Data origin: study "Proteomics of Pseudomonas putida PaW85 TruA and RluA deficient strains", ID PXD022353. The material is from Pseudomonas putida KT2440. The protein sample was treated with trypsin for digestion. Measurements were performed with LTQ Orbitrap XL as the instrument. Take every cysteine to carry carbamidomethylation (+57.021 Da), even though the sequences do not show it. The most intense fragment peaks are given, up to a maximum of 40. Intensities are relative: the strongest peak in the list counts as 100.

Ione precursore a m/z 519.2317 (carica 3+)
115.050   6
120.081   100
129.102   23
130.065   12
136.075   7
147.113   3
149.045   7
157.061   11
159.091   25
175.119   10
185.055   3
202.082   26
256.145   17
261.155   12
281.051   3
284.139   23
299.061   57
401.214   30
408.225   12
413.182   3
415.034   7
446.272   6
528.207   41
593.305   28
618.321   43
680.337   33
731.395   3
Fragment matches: 147.113 = y1 | 261.155 = y2 | 408.225 = y3 | 593.305 = y5 | 680.337 = y6 | 202.082 = b2 | 129.102 = y1-H2O | 185.055 = b2-NH3 | 256.145 = int PW-CO | 284.139 = int PW | 413.182 = int PWE | 528.207 = int PWED | 120.081 = immonium F | 159.091 = immonium W
Top hit: SNPWEDFSGQFNK (prob. 0.99)
Formula: C70H94N18O23 | Calculated mass: 1554.6739 Da | Matched intensity: 64% | Measured neutral mass: 1554.673 Da